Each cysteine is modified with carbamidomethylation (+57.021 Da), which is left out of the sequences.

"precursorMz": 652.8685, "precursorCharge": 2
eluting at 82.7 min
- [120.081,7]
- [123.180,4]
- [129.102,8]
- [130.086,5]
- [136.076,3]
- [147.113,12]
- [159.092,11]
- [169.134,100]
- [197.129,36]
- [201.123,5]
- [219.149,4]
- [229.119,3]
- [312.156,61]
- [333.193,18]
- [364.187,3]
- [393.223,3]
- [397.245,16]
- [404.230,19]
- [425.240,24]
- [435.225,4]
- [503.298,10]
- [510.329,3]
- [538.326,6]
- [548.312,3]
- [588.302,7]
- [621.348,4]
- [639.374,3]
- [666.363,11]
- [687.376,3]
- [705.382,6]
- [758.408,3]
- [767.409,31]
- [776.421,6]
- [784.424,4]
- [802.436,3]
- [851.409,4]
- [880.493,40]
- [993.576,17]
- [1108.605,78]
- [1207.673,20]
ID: PVDILTYVAWK
Conf.: high
Lower-ranked matches: none in contention
PTMs: none | Elemental formula: C64H97N13O16 | Calculated mass: 1303.7176 Da | Explained intensity: 91% | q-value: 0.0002 | Protein match: L-lactate dehydrogenase A chain (Ldha, P06151) | Residues: 139-149 | Measured neutral mass: 1303.722 Da
Marked peaks:
y1 147.113
y2 333.193
y3 404.230
y4 503.298
y5 666.363
y6 767.409
y7 880.493
y8 993.576
y9 1108.605
y10 1207.673
b2 197.129
b3 312.156
b4 425.240
b5 538.326
b6 639.374
b7 802.436
y1-H2O 129.102
y1-NH3 130.086
b7-H2O 784.424
a2 169.134
a4 397.245
a5 510.329
internal DI-CO 201.123
internal DI 229.119
internal TYV 364.187
internal TYVA 435.225
imm. Y 136.076
imm. W 159.092

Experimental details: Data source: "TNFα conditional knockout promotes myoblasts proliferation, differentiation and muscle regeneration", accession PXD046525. Material from Mus musculus was analysed. Conditions of this sample: material: primary myoblasts; genotype: floxed control (Tnf flox); time: 2 days differentiation; extract: cytoplasmic protein fraction. The digesting enzyme was trypsin. Spectra were recorded on Orbitrap Exploris 480 using HCD fragmentation.